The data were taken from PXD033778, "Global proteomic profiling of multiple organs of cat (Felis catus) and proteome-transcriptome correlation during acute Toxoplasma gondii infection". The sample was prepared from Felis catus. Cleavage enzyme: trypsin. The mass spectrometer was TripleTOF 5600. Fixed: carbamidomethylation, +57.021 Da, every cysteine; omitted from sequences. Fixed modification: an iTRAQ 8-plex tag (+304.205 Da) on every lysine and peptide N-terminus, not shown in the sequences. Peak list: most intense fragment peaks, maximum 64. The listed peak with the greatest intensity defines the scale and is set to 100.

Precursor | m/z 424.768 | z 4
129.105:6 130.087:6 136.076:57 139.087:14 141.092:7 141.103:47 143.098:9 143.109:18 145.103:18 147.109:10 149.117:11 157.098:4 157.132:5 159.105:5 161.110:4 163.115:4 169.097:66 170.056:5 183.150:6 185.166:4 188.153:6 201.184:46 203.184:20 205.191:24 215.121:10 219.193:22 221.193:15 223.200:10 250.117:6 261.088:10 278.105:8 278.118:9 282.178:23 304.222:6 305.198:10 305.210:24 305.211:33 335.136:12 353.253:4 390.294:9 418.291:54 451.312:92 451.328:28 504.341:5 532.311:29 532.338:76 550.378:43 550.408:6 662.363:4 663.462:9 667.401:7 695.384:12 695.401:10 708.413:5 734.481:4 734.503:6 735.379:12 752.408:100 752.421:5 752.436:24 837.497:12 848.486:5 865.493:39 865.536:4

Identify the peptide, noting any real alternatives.
LNYGIPAIVK, secure

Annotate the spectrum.
| m/z | ion |
|---|---|
| 136.076 | Y immonium |
| 282.178 | internal IPA |
| 305.210 | whole tag |
| 390.294 | a(1)+ |
| 418.291 | b(1)+ |
| 451.312 | y(1)+ |
| 504.341 | a(2)+ |
| 532.338 | b(2)+ |
| 550.378 | y(2)+ |
| 663.462 | y(3)+ |
| 667.401 | a(3)+ |
| 695.401 | b(3)+ |
| 734.503 | y(4)+ |
| 735.379 | b(4)-NH3+ |
| 752.421 | b(4)+ |
| 837.497 | a(5)+ |
| 848.486 | b(5)-NH3+ |
| 865.493 | b(5)+ |

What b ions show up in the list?
b1, b2, b3, b4 and b5.

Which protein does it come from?
Junction plakoglobin (JUP, A0ABI8A071), residues 525 to 534.